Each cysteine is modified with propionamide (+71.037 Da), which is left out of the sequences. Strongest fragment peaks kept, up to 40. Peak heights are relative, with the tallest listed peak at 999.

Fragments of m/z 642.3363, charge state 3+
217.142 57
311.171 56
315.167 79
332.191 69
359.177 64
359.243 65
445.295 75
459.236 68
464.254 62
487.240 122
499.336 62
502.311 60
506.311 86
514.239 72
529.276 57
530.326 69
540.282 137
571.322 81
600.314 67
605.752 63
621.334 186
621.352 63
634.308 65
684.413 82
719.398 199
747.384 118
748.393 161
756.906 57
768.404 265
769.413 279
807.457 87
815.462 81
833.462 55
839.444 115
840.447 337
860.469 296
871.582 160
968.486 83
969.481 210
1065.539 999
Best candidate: LGACLAFLPEAFDFIAR [99%]
Theoretical neutral mass: 1923.9917 Da
Error: -2.4 ppm
Share of listed intensity explained: 46%
Source protein: Deaminated glutathione amidase (NIT1, Q86X76)
Location: 77-93
Precursor neutral mass: 1923.987 Da
Fragment annotation: [(359.243, "y3"), (506.311, "y4"), (621.334, "y5"), (311.171, "y5 2+"), (768.404, "y6"), (839.444, "y7"), (968.486, "y8"), (1065.539, "y9"), (529.276, "b5"), (600.314, "b6"), (747.384, "b7"), (860.469, "b8"), (359.177, "internal ACL")]

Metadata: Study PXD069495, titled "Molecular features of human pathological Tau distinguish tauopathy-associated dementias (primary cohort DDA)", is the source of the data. The sample derives from Homo sapiens. Sample conditions: material: cerebral cortex; clinical group: chronic traumatic encephalopathy; extract: sarkosyl-insoluble fraction. The protein sample was treated with trypsin for digestion. What were the spectra measured on? timsTOF Pro.